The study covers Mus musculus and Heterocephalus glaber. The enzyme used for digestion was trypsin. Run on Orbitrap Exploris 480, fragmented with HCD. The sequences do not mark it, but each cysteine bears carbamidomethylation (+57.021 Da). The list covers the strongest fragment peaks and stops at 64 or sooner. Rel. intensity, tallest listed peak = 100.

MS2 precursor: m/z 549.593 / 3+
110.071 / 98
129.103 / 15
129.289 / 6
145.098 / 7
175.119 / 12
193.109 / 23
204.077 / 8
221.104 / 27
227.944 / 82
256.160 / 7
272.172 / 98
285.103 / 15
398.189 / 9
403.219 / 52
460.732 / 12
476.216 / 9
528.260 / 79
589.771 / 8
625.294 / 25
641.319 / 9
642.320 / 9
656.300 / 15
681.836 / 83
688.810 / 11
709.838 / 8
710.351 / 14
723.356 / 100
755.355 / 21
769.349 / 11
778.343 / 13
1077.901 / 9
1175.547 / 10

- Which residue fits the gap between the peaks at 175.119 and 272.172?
  Taking the difference yields 97.053, in agreement with proline (P), residue mass 97.053.

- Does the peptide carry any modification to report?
  Yes, it bears oxidation on M2.

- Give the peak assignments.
  110.071 -> imm(H); 175.119 -> y1; 221.104 -> b2-CH4SO; 272.172 -> y2; 285.103 -> b2; 398.189 -> b3; 403.219 -> y6²⁺; 460.732 -> y7²⁺; 528.260 -> parent-CH4SO³⁺; 589.771 -> y9²⁺; 625.294 -> y10²⁺; 681.836 -> y11²⁺; 723.356 -> y12-CH4SO²⁺; 755.355 -> y12²⁺

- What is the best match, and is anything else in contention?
  HM[Oxidation]LAEEDFTREPR, probability 0.99

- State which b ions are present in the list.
  b2 and b3.

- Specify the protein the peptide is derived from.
  Disks large homolog 3 (Dlg3, P70175, Mus musculus), residues 391 to 403; the same sequence is also encoded elsewhere (other genes: 2).

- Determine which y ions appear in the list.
  y1, y2, y6, y7, y9, y10, y11 and y12.

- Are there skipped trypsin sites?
  1: after R10.